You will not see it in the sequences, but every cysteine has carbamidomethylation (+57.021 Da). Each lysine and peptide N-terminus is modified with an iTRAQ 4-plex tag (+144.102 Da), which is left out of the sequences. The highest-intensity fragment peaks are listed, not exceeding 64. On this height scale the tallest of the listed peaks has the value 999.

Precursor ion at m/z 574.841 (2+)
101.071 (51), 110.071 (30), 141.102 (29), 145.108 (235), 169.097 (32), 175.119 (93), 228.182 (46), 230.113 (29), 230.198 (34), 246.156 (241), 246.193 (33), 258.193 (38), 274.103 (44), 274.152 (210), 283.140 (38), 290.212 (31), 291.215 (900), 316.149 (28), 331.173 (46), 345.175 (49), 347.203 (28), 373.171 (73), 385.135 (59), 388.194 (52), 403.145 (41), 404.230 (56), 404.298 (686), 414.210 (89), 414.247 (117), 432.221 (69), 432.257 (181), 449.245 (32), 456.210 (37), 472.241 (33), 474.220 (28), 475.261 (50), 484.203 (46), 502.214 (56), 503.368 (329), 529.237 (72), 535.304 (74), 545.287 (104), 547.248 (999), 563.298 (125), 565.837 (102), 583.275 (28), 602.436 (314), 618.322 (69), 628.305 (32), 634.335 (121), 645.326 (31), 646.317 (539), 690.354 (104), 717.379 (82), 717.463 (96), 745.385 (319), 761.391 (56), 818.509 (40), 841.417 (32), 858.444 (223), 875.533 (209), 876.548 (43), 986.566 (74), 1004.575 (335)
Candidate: EGTDVVIK
Estimated confidence: 99%
Modified residues: only the fixed ones
Explained intensity: 68%
Cleavages seen: 7 of 7
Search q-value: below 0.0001
Source protein: Isoleucine--tRNA ligase, mitochondrial (Iars2, Q8BIJ6)
Species: Mus musculus
Fragment ions: {"cleaved tag": 145.108, "a1": 246.156, "int GTD": 274.103, "b1": 274.152, "y1": 291.215, "int TDV": 316.149, "b2": 331.173, "int GTDV": 373.171, "a3": 404.230, "y2": 404.298, "b3-H2O": 414.210, "b3": 432.221, "y3": 503.368, "b4-H2O": 529.237, "b4": 547.248, "prec-H2O++": 565.837, "y4": 602.436, "a5": 618.322, "b5-H2O": 628.305, "b5": 646.317, "y5": 717.463, "b6": 745.385, "y6": 818.509, "y7": 875.533}

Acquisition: The specimen is from Mus musculus. Sample details: material: sperm; itraq mix: Cmtm4 knockout and wild type. Digested with trypsin. The mass spectrometer used for acquisition was Q Exactive.